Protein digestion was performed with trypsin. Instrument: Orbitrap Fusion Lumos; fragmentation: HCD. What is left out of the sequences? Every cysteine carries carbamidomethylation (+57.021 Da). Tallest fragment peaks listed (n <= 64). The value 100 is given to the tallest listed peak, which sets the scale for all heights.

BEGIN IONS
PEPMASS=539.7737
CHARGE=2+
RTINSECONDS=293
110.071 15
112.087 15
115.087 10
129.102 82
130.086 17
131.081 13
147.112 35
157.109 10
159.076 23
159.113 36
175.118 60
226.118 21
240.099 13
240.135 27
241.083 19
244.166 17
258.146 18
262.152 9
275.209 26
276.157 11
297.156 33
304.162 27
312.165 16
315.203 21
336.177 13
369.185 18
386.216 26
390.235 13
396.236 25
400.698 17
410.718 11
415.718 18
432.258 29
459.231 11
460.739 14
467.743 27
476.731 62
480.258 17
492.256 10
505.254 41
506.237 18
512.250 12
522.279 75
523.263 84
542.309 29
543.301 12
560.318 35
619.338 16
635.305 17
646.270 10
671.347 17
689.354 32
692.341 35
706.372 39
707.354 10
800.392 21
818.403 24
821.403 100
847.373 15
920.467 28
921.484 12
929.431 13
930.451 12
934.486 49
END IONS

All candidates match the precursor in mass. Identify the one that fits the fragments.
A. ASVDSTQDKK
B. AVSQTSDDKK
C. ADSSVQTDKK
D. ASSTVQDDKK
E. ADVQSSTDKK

ASVDSTQDKK, choice A.

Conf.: confident
Fragment ions: 129.102 = y1-H2O, 130.086 = y1-NH3, 131.081 = a2, 147.112 = y1, 159.076 = b2, 240.135 = b3-H2O, 258.146 = b3, 275.209 = y2, 390.235 = y3, 460.739 = y8 2+, 619.338 = y5, 689.354 = y6-NH3, 706.372 = y6, 821.403 = y7, 920.467 = y8